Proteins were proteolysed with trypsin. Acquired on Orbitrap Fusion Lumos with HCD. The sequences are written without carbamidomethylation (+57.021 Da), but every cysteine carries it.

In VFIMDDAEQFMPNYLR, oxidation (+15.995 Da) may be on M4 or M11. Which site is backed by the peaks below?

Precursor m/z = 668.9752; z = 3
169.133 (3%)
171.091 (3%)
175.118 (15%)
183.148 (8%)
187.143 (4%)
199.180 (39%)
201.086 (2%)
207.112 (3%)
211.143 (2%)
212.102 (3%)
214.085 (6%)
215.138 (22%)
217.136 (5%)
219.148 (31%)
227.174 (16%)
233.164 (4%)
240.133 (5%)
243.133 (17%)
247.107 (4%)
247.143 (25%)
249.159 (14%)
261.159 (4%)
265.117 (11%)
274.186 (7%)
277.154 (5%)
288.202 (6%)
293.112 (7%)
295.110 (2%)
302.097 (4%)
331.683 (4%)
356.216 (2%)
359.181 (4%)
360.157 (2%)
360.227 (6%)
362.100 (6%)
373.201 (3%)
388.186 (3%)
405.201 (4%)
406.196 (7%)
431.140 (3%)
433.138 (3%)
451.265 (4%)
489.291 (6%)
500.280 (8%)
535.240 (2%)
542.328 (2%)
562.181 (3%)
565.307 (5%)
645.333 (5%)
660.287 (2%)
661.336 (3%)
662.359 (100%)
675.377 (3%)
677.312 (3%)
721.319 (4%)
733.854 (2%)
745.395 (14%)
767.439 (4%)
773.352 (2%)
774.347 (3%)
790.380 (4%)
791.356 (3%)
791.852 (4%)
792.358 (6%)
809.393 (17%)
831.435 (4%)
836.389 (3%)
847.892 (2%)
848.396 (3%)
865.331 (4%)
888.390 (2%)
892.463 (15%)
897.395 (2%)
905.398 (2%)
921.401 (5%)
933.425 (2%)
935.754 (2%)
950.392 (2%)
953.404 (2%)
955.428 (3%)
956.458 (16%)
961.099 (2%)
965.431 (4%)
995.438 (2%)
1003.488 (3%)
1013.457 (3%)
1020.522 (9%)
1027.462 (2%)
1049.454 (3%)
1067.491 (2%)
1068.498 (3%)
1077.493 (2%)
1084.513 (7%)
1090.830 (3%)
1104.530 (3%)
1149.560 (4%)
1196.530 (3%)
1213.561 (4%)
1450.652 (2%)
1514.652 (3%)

With the modification at M11, the peptide reads VFIMDDAEQFM[Oxidation]PNYLR. For y6+ at 809.393, y7+ at 956.458 and y8+ at 1084.513, M11 gives a match and placement on M4 gives none.

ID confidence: 99%
Fragment annotation: y1+ 175.118, int. AE 201.086, int. PN 212.102, a2+ 219.148, int. FI-CO 233.164, b2+ 247.143, int. YL-CO 249.159, int. FI 261.159, int. YL 277.154, y2+ 288.202, int. FM[Oxidation] 295.110, int. DDA 302.097, y5++ 331.683, int. IMD 360.157, b3+ 360.227, int. MDD 362.100, y6-CH4SO++ 373.201, y6++ 405.201, int. DDAE 431.140, int. MDDA 433.138, y3+ 451.265, y4+ 565.307, y5-NH3+ 645.333, y5+ 662.359, b6+ 721.319, y6-CH4SO+ 745.395, b7-H2O+ 774.347, b7+ 792.358, y6+ 809.393, y7-CH4SO+ 892.463, b8+ 921.401, y7+ 956.458, y8-CH4SO+ 1020.522, b9+ 1049.454, y8-NH3+ 1067.491, y8-NH3+ isotope 1068.498, y8+ 1084.513, y9-CH4SO+ 1149.560, b10+ 1196.530, y9+ 1213.561, y12-CH4SO+ 1450.652, y12+ 1514.652